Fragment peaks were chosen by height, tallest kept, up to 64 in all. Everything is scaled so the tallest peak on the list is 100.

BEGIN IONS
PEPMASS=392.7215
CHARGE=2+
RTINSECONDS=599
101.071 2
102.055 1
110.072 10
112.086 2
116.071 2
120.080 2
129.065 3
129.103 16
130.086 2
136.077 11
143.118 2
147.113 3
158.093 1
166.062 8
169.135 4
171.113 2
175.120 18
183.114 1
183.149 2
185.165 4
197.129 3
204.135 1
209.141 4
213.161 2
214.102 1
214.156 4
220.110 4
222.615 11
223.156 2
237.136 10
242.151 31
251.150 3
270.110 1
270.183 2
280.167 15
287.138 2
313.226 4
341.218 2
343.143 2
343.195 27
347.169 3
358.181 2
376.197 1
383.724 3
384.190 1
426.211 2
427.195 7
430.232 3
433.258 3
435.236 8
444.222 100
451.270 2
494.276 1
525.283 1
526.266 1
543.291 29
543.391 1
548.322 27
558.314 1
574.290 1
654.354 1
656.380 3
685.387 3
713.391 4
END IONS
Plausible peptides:
#1 AGIVPGDR [confident]
PTMs: none
Molecular formula: C33H57N11O11
Share of listed intensity explained: 57%
Protein match: Zinc metalloprotease (DEACI_1769, A0A8S0XCK0)
Position in protein: 148-155
Taxon: Acididesulfobacillus acetoxydans
Peak assignments: 101.071: a2, 112.086: immonium R-NH3, 129.065: b2, 143.118: internal GI-CO, 158.093: y1-NH3, 169.135: internal VP-CO, 171.113: internal GI, 175.120: y1, 185.165: internal IV-CO, 197.129: internal VP, 213.161: internal IV, 214.102: y4-NH3 2+, 214.156: a3, 222.615: y4 2+, 242.151: b3, 270.110: internal PGD, 270.183: internal GIV, 313.226: a4, 341.218: b4, 347.169: y3, 426.211: y4-H2O, 427.195: y4-NH3, 444.222: y4, 525.283: y5-H2O, 526.266: y5-NH3, 543.291: y5, 656.380: y6, 713.391: y7

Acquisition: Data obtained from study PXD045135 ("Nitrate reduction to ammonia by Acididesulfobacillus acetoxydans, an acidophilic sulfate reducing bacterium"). Sample species: Acididesulfobacillus acetoxydans. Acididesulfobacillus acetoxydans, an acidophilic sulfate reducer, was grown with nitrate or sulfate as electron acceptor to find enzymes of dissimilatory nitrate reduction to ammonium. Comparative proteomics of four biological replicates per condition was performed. Recorded for this sample: strain: DSM 29876; material: cells; medium: anoxic basal medium with glycerol and yeast extract; time: mid-exponential phase; treatment: nitrate as electron acceptor (20 mM nitrate). The peptides come from proteins digested with trypsin. MS2 spectra: HCD, acquired on Orbitrap Exploris 480.